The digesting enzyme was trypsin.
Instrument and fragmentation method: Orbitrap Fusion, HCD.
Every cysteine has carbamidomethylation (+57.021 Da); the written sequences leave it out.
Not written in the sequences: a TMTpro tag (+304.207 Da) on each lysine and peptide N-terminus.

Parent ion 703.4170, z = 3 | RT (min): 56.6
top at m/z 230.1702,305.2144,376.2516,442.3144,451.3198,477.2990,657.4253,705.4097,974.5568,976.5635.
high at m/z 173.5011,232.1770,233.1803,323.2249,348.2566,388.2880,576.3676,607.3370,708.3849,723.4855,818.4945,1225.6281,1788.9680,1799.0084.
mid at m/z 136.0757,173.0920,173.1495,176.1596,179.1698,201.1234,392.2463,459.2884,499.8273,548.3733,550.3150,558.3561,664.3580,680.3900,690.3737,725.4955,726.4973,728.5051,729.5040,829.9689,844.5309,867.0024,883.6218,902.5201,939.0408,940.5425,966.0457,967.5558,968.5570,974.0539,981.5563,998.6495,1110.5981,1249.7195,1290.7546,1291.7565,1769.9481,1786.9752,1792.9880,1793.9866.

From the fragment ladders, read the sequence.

The neutral mass calculated from the precursor m/z 703.4170 and charge 3+ is 2107.229 Da.

The y ions, taken from the C-terminus, build up from water plus a proton (19.018):
y1 451.3198: +432.3020 = K(+304.21)
y2 883.6218: +432.3020 = K(+304.21)
y3 998.6495: +115.0277 = D
y5 1290.7546: +292.1051 = a gap that could be E + Y
The last y ion falls 817.48 short of MH+, which corresponds to a gap that this step does not resolve

The b ladder begins at 1.007 (a proton) and is read from the N-terminus:
b1 376.2516: +375.2443 = A with the terminal +304.21
b2 477.2990: +101.0474 = T
b3 576.3676: +99.0686 = V
b4 705.4097: +129.0421 = E
b5 818.4945: +113.0848 = L/I
b6 981.5563: +163.0618 = Y
b7 1110.5981: +129.0418 = E
b8 1225.6281: +115.0300 = D
Beyond the last b ion, up to the whole peptide (MH+, less water): 864.60 = a mass that would fit K(+304.21) + K(+304.21)

The matched sequence, ATVELYEDKK, has a theoretical mass of 2107.235 Da. Telling L from I takes more than these masses.

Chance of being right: 0.99
Peak annotations: 136.08 is immonium Y, 305.21 is whole tag, 348.26 is a1, 376.25 is b1, 442.31 is y2^2, 451.32 is y1, 459.29 is b2-18, 477.30 is b2, 499.83 is y3^2, 548.37 is a3, 558.36 is b3-18, 576.37 is b3, 705.41 is b4, 818.49 is b5, 867.00 is y9^2, 883.62 is y2, 981.56 is b6, 998.65 is y3, 1110.60 is b7, 1225.63 is b8, 1290.75 is y5, 1291.76 is y5 isotope